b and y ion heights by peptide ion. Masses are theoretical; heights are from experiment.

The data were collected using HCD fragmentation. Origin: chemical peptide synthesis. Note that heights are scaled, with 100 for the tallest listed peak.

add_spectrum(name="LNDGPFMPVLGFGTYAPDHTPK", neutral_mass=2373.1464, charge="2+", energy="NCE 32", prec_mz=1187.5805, peak_list=[
    (147.113,3,"y1"),
    (228.134,2,"b2"),
    (244.166,11,"y2"),
    (345.213,5,"y3"),
    (482.272,15,"y4"),
    (644.304,8,"b6"),
    (694.352,43,"y6"),
    (765.389,16,"y7"),
    (775.344,11,"b7"),
    (800.412,9,"y15^2+"),
    (865.932,4,"y16^2+"),
    (928.452,7,"y8"),
    (971.466,2,"b9"),
    (987.993,3,"y18^2+"),
    (1016.503,4,"y19^2+"),
    (1086.521,19,"y10"),
    (1233.590,9,"y11"),
    (1290.611,34,"y12"),
    (1403.695,21,"y13"),
    (1502.764,6,"y14"),
    (1599.817,100,"y15"),
    (1730.857,8,"y16")
])

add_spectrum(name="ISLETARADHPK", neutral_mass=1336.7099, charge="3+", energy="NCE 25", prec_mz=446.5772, peak_list=[
    (147.113,2,"y1"),
    (201.123,12,"b2"),
    (244.166,11,"y2"),
    (381.224,3,"y3"),
    (397.717,1,"y7^2+"),
    (448.241,4,"y8^2+"),
    (496.251,1,"y4"),
    (512.762,10,"y9^2+"),
    (544.298,1,"b5"),
    (547.783,1,"b10^2+"),
    (567.289,1,"y5"),
    (569.304,46,"y10^2+"),
    (612.820,100,"y11^2+"),
    (895.474,1,"y8")
])

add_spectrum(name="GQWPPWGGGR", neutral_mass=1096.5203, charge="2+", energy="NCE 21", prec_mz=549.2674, peak_list=[
    (186.087,25,"b2"),
    (346.183,2,"y4"),
    (363.688,65,"y7^2+"),
    (372.167,33,"b3"),
    (456.727,56,"y8^2+"),
    (469.219,6,"b4"),
    (532.263,1,"y5"),
    (629.315,13,"y6"),
    (726.368,100,"y7"),
    (752.352,1,"b6"),
    (912.448,24,"y8")
])

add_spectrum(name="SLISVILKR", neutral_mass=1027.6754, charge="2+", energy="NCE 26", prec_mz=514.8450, peak_list=[
    (175.119,9,"y1"),
    (201.123,54,"b2"),
    (303.214,7,"y2"),
    (314.207,18,"b3"),
    (314.729,1,"y5^2+"),
    (358.245,13,"y6^2+"),
    (401.239,7,"b4"),
    (414.787,89,"y7^2+"),
    (416.298,12,"y3"),
    (471.329,8,"y8^2+"),
    (500.308,5,"b5"),
    (529.382,38,"y4"),
    (613.392,3,"b6"),
    (628.450,22,"y5"),
    (715.482,100,"y6"),
    (726.476,2,"b7"),
    (828.567,50,"y7")
])

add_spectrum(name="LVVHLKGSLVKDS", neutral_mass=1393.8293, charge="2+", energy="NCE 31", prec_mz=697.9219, peak_list=[
    (213.160,63,"b2"),
    (221.077,7,"y2"),
    (312.228,6,"b3"),
    (349.172,100,"y3"),
    (448.240,17,"y4"),
    (449.287,45,"b4"),
    (474.305,6,"b9^2+"),
    (523.840,11,"b10^2+"),
    (542.311,51,"y10^2+"),
    (561.324,4,"y5"),
    (562.371,44,"b5"),
    (587.887,55,"b11^2+"),
    (591.846,63,"y11^2+"),
    (641.380,12,"y12^2+"),
    (645.401,94,"b12^2+"),
    (690.466,11,"b6"),
    (705.378,22,"y7"),
    (747.488,4,"b7"),
    (833.473,42,"y8"),
    (834.520,39,"b8"),
    (946.557,34,"y9"),
    (947.604,32,"b9"),
    (1046.672,95,"b10"),
    (1083.616,34,"y10"),
    (1182.684,17,"y11")
])

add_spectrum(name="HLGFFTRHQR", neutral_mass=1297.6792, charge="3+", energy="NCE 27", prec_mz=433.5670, peak_list=[
    (175.119,11,"y1"),
    (251.150,25,"b2"),
    (303.178,1,"y2"),
    (422.730,2,"y6^2+"),
    (440.236,5,"y3"),
    (455.240,1,"b4"),
    (496.265,4,"y7^2+"),
    (524.775,100,"y8^2+"),
    (562.791,2,"b9^2+"),
    (581.317,83,"y9^2+")
])